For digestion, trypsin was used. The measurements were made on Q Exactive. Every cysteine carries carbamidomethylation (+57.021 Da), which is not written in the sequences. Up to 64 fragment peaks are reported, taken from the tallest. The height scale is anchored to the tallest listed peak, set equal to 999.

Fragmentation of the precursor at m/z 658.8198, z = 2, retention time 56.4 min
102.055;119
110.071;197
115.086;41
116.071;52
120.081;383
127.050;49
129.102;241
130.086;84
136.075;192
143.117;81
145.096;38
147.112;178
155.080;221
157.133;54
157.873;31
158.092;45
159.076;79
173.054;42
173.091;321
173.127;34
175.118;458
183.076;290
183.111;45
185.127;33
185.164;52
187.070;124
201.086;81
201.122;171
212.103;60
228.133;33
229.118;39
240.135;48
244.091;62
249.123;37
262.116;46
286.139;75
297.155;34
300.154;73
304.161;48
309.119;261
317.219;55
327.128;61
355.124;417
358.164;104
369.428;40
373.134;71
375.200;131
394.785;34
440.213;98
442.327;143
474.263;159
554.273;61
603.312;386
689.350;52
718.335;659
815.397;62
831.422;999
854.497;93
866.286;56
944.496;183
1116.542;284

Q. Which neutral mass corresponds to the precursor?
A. 1315.625 Da = 2 × (m/z − 1.00728).

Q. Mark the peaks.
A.
y1 +R: 175.118
y2 +E: 304.161
y3 +A: 375.200
y4 +V: 474.263
y5 +E: 603.312
y6 +D: 718.335
y7 +L: 831.422
y8 +I: 944.496
y10 +GD: 1116.542
b2 +EA: 201.086
b4 +GD: 373.134
y1-NH3: 158.092
b2-H2O: 183.076
b4-H2O: 355.124
a1: 102.055
a2: 173.091
internal-GD: 173.054
internal-DI-CO: 201.122
internal-DI: 229.118
internal-AGD: 244.091
internal-GDI: 286.139
internal-EVA: 300.154

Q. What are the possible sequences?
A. {"EAGDILDEVAER": "99%"}

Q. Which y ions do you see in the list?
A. y1, y2, y3, y4, y5, y6, y7, y8 and y10.

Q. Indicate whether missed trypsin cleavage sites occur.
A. None were missed.

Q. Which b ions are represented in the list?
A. b2 and b4.